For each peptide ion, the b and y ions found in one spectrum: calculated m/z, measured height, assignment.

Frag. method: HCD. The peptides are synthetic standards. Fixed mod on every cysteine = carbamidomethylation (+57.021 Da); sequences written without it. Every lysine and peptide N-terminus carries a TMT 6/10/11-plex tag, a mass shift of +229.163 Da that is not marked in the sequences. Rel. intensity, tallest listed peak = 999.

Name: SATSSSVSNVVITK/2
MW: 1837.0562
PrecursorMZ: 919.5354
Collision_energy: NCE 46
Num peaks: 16
317.202 809 b1
376.276 999 y1
388.239 679 b2
477.323 599 y2
489.287 539 b3
576.319 430 b4
590.407 280 y3
663.351 549 b5
689.476 190 y4
750.383 829 b6
788.544 60 y5
849.452 330 b7
936.484 380 b8
1050.526 470 b9
1149.595 110 b10
1248.663 40 b11

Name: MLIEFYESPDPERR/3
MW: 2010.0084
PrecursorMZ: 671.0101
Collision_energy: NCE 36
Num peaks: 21
166.114 190 y2 2+
175.119 210 y1
279.161 999 y4 2+
331.220 20 y2
361.211 70 b1
385.201 50 y6 2+
428.717 160 y7 2+
474.295 150 b2
557.315 150 y4
587.379 140 b3
648.304 10 y10 2+
716.421 330 b4
769.395 40 y6
825.910 20 y13 2+
856.427 20 y7
863.490 250 b5
918.956 20 b13 2+
985.470 20 y8
1026.553 70 b6
1155.596 90 b7
1454.708 80 b10

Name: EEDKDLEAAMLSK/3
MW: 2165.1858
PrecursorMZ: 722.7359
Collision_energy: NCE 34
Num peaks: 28
359.213 140 b1
376.276 400 y1
463.308 559 y2
488.255 130 b2
489.778 50 y7 2+
538.287 999 b5 2+
576.392 300 y3
594.829 150 b6 2+
603.282 480 b3
659.351 729 b7 2+
694.869 639 b8 2+
707.432 310 y4
730.388 629 b9 2+
778.469 260 y5
782.463 240 y10 2+
795.908 160 b10 2+
839.976 70 y11 2+
849.507 300 y6
852.450 60 b11 2+
904.497 90 y12 2+
960.540 60 b4
978.549 140 y7
1075.567 90 b5
1091.633 180 y8
1206.660 70 y9
1317.694 90 b7
1388.731 70 b8
1459.768 100 b9

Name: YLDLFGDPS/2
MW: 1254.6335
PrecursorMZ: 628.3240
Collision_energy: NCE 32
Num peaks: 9
203.103 839 y2
318.130 30 y3
393.234 60 b1
506.318 60 b2
621.345 370 b3
734.429 410 b4
881.497 140 b5
938.518 110 b6
1053.545 999 b7

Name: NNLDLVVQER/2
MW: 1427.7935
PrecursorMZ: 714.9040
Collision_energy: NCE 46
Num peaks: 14
175.119 420 y1
304.162 50 y2
344.213 200 b1
432.220 50 y3
458.256 260 b2
531.289 60 y4
571.340 100 b3
630.357 40 y5
686.367 999 b4
743.441 200 y6
799.451 230 b5
858.468 30 y7
898.520 60 b6
1085.595 10 y9

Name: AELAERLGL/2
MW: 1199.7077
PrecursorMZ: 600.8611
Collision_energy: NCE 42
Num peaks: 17
132.102 170 y1
189.123 310 y2
301.207 360 b1
302.207 100 y3
430.250 869 b2
450.261 460 b6 2+
450.761 200 y8 2+
458.309 390 y4
506.803 20 b7 2+
535.314 50 b8 2+
543.334 939 b3
587.351 90 y5
614.371 999 b4
658.388 270 y6
743.414 470 b5
771.472 320 y7
900.515 150 y8

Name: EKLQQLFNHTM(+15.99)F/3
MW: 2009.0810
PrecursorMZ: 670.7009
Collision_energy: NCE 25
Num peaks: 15
166.086 48 y1
313.122 571 y2
359.213 48 b1
414.169 476 y3
415.281 71 b3 2+
479.310 167 b4 2+
543.340 190 b5 2+
551.228 143 y4
599.882 238 b6 2+
673.416 381 b7 2+
730.437 761 b8 2+
798.967 999 b9 2+
812.340 48 y6
849.491 523 b10 2+
925.424 48 y7

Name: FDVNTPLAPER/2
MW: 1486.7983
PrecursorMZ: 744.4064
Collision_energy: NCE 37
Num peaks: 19
175.119 709 y1
304.162 20 y2
377.239 230 b1
401.214 310 y3
472.251 150 y4
492.266 999 b2
585.336 30 y5
591.334 240 b3
682.388 340 y6
705.377 440 b4
783.436 100 y7
806.425 440 b5
897.479 150 y8
903.477 40 b6
996.547 460 y9
1016.561 170 b7
1087.599 130 b8
1111.574 180 y10
1313.694 70 b10

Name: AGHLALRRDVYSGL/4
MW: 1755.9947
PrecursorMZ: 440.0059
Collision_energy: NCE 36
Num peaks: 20
132.102 360 y1
189.123 130 y2
248.147 200 b3 2+
276.155 20 y3
301.207 90 b1
304.690 80 b4 2+
340.208 80 b5 2+
358.229 340 b2
368.903 70 b8 3+
407.246 999 b9 3+
440.268 210 b10 3+
474.801 40 b7 2+
494.623 160 b11 3+
495.288 410 b3
523.633 280 b12 3+
542.641 460 b13 3+
575.322 230 y10 2+
610.365 40 b9 2+
631.864 170 y11 2+
679.409 20 b5

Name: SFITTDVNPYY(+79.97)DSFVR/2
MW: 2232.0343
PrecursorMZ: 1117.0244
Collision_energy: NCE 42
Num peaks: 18
175.119 609 y1
274.187 100 y2
317.202 909 b1
421.256 100 y3
464.271 819 b2
508.288 999 y4
577.355 430 b3
623.315 90 y5
678.402 200 b4
779.450 50 b5
866.344 30 y6
894.477 649 b6
993.545 100 b7
1107.588 150 b8
1126.460 140 y8
1240.503 40 y9
1339.572 70 y10
1454.599 20 y11

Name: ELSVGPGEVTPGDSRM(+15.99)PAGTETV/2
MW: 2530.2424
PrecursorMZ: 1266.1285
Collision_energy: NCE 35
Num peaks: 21
219.134 11 y2
359.213 595 b1
472.297 478 b2
559.329 999 b3
658.397 638 b4
674.336 85 y7
715.419 531 b5
812.472 21 b6
855.947 149 b15 2+
869.493 74 b7
929.464 21 b16 2+
998.536 330 b8
1013.509 21 b18 2+
1064.504 181 y10
1092.544 11 b20 2+
1097.604 255 b9
1198.652 330 b10
1207.589 21 b22 2+
1333.605 85 y13
1434.653 21 y14
1467.753 202 b13

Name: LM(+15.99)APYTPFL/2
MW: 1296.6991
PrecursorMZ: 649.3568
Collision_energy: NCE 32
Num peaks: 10
279.170 320 y2
343.254 40 b1
376.223 789 y3
477.271 40 y4
490.290 100 b2
561.327 529 b3
658.380 40 b4
821.443 330 b5
922.491 999 b6
1166.612 30 b8